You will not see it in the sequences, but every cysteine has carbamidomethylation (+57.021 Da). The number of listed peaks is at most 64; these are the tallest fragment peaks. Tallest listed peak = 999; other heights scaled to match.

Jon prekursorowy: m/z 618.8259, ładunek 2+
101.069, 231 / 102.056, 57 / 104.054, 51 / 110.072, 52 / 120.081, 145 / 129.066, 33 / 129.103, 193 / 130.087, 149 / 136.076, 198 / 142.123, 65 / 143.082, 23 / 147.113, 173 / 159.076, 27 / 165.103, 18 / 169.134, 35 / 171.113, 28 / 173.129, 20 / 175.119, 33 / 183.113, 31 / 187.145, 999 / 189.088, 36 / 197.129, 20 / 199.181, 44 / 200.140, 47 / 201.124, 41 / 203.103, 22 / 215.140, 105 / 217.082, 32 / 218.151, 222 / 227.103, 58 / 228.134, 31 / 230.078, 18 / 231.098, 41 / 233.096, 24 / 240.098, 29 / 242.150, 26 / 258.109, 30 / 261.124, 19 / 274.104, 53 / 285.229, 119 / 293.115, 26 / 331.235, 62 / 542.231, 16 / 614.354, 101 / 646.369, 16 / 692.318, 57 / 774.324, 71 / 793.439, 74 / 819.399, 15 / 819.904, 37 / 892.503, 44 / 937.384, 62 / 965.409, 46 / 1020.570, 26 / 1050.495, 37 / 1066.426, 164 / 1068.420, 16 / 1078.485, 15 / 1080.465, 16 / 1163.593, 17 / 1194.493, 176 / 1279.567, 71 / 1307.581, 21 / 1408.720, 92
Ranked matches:
#1 SEGAVFVQMLR | 90%
Formula: C54H89N15O16S
Calculated mass: 1235.6332 Da
Bond coverage: 6 of 10
Source protein: Tetratricopeptide repeat protein (HMPREF9195_01420, A0AA87TEQ9)
Residues: 670-680
Precursor neutral mass: 1235.637 Da
Residues the ladder does not order: S1-E2, V7-L10
Peak assignments:
102.056 immonium E
104.054 immonium M
120.081 immonium F
175.119 y1
189.088 a2
217.082 b2
274.104 b3
646.369 y5
793.439 y6
892.503 y7
1020.570 y9

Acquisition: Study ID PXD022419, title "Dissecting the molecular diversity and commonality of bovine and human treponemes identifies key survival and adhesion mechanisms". The sample: material: cell pellet. Proteins were cut into peptides with trypsin. Data were collected on Q Exactive.